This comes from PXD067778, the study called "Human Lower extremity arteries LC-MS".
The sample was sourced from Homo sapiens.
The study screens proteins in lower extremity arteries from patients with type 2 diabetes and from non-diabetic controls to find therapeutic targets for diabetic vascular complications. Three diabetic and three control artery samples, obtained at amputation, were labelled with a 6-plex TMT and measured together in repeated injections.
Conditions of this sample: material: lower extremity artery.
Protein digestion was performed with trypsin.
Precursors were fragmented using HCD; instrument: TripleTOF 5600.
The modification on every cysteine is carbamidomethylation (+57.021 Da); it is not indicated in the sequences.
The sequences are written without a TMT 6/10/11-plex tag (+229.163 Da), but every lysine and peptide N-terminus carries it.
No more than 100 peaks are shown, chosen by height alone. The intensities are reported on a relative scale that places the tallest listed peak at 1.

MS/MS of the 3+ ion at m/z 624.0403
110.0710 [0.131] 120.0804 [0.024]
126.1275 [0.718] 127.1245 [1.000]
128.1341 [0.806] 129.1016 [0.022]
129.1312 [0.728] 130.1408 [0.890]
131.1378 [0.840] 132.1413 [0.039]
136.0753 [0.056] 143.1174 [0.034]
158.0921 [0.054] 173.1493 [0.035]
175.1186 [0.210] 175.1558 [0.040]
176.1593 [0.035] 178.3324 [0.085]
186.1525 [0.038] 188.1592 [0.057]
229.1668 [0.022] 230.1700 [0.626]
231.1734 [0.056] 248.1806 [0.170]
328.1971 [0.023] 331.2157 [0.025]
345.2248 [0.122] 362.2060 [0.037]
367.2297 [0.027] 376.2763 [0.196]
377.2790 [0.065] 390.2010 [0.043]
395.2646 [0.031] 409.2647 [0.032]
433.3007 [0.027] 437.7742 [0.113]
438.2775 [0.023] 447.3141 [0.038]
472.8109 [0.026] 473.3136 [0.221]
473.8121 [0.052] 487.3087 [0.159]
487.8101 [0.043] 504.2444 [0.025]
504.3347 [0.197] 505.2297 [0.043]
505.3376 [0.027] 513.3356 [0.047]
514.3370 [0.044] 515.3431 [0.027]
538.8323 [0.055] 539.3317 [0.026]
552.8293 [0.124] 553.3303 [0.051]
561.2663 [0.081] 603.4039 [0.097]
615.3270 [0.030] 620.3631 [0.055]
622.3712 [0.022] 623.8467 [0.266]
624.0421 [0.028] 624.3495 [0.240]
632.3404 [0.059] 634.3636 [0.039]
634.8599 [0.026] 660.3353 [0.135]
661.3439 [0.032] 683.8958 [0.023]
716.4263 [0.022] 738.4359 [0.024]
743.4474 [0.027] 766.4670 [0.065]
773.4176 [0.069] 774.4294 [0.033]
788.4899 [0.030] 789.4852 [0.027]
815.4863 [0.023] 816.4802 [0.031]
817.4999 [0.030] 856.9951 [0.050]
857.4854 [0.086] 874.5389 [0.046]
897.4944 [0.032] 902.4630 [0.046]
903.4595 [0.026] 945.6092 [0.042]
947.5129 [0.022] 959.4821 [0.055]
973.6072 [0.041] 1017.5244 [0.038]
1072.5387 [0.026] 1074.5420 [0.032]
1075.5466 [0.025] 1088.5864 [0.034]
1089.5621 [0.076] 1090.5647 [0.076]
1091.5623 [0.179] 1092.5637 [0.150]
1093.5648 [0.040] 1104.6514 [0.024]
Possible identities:
* TKEGVMYVGAK (99%)
PTMs: only the fixed ones; Formula: C76[13C]12H147N16[15N]3O22S; Precursor error: -0.6 ppm; Explained intensity: 64%; Cleavages seen: 9 of 10; Neutral mass: 1869.099 Da; Stretches of unproven order: K2-E3
Identified fragments: 126.1275 is tag reporter, 127.1245 is tag reporter, 128.1341 is tag reporter, 129.1312 is tag reporter, 130.1408 is tag reporter, 131.1378 is tag reporter, 132.1413 is tag reporter isotope, 136.0753 is Imm-Y, 230.1700 is cleaved tag, 231.1734 is cleaved tag isotope, 331.2157 is b1, 376.2763 is y1, 377.2790 is y1 isotope, 409.2647 is b3 2+, 437.7742 is b4 2+, 438.2775 is b4 2+ isotope, 447.3141 is y2, 487.3087 is b5 2+, 487.8101 is b5 2+ isotope, 504.3347 is y3, 505.3376 is y3 isotope, 552.8293 is b6 2+, 553.3303 is b6 2+ isotope, 603.4039 is y4, 624.0421 is precursor 3+, 634.3636 is b7 2+, 634.8599 is b7 2+ isotope, 683.8958 is b8 2+, 766.4670 is y5, 874.5389 is b4, 945.6092 is a5, 973.6072 is b5, 1104.6514 is b6
Probable co-eluting peptide: CNGVLEGIR (2+, m/z 623.84): 175.1186 is y1, 345.2248 is y3, 504.2444 is b2, 561.2663 is b3, 660.3353 is b4, 743.4474 is y7, 773.4176 is b5, 857.4854 is y8, 902.4630 is b6, 959.4821 is b7